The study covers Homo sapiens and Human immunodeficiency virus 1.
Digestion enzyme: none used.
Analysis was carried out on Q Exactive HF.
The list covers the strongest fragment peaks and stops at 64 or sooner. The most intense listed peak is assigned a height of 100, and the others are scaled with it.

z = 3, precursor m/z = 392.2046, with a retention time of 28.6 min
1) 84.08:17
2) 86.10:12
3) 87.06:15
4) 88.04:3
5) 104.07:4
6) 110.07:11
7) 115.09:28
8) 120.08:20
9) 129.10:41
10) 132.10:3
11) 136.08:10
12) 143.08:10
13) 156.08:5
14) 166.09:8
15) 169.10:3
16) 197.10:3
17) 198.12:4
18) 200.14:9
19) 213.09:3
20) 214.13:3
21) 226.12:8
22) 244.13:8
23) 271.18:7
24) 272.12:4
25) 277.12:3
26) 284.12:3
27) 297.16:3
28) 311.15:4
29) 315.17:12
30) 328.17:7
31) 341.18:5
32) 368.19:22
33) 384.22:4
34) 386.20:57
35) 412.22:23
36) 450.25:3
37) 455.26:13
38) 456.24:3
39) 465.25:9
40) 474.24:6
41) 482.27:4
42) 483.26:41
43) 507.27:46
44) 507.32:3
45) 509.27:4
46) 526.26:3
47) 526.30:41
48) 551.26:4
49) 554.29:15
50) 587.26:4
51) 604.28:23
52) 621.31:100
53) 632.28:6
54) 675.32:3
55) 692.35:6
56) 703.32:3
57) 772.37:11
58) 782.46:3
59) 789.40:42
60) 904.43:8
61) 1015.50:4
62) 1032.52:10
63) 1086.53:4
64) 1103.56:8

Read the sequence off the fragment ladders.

A precursor at m/z 392.2046 with charge 3+ means a neutral mass of 1173.592 Da.

Reading the y ions from the C-terminus, with water plus a proton (19.018) as the start:
y1 166.09: +147.07 = F
y3 450.25: +284.16 = a gap, perhaps Q + R
y4 507.27: +57.02 = G
y5 621.31: +114.04 = N
y6 692.35: +71.04 = A
y7 789.40: +97.05 = P
y8 904.43: +115.03 = D
y9 1032.52: +128.09 = K
y10 1103.56: +71.04 = A
Between the last y ion and the whole peptide (MH+): 71.04 = A

In the b series, reading runs from the N-terminus and begins at a proton (1.007):
b2 143.08: +142.07 = possibly A + A
b3 271.18: +128.10 = K
b4 386.20: +115.02 = D
b5 483.26: +97.06 = P
b6 554.29: +71.03 = A

Result: AAKDPANG<gap 284.16>F, incomplete where a mass is shown.

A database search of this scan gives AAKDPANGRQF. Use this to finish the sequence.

The gap of 284.16 is RQ, calculated 284.160.
Calculated mass 1173.589 Da; observed 1173.592 Da.

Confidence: very high
Ion assignments: imm. K-17 84.08 | imm. N 87.06 | imm. D 88.04 | a2 115.09 | imm. F 120.08 | b2 143.08 | y1 166.09 | internal-PA 169.10 | internal-AK 200.14 | internal-DP 213.09 | internal-GR 214.13 | internal-KD 244.13 | b3 271.18 | y2-17 277.12 | internal-DPA 284.12 | internal-AKD 315.17 | internal-NGR 328.17 | internal-KDP 341.18 | b4-18 368.19 | b4 386.20 | internal-AKDP 412.22 | y3 450.25 | a5 455.26 | b5-18 465.25 | b5 483.26 | y4 507.27 | a6 526.30 | b6 554.29 | y5-17 604.28 | y5 621.31 | y6-17 675.32 | y6 692.35 | y7-17 772.37 | y7 789.40 | y8 904.43 | y9-17 1015.50 | y9 1032.52 | y10-17 1086.53 | y10 1103.56